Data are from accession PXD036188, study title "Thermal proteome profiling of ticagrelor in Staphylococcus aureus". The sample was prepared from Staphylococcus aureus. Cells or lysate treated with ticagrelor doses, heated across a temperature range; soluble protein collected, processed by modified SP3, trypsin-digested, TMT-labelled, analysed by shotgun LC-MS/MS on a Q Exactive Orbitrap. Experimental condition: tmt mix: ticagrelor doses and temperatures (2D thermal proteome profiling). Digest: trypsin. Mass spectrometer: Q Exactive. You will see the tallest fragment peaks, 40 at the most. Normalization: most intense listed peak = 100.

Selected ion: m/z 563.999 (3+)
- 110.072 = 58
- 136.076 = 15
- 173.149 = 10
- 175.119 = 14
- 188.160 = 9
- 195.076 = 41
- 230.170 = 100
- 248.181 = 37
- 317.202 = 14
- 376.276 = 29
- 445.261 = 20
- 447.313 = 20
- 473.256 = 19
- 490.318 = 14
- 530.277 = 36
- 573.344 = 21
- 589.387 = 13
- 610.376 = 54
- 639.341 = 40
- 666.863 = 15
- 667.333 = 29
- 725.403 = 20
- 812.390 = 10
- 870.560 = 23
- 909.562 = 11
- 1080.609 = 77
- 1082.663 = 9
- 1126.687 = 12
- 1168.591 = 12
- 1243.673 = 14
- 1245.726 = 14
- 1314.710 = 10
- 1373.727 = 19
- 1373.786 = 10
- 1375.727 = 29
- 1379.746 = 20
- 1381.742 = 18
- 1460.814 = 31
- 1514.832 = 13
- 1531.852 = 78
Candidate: [+229.1629]-SQYK[+229.1629]DYAK[+229.1629]
Assignment confidence: near certain
Close rivals: none found
Modifications: a TMT 6/10/11-plex tag on the N-terminus, a TMT 6/10/11-plex tag on K4 and a TMT 6/10/11-plex tag on K8
Formula: C69[13C]12H127N14[15N]3O21
Bond coverage: 7 of 7
From protein: O-acetyltransferase OatA (oatA, Q99R71)
Residues: 488-495
Species: Staphylococcus aureus
Marked peaks:
136.076,Y immonium
230.170,tag ion
317.202,b1
376.276,y1
445.261,b2
447.313,y2
610.376,y3
725.403,y4
1080.609,b5
1082.663,y5
1243.673,b6
1245.726,y6
1314.710,b7
1373.786,y7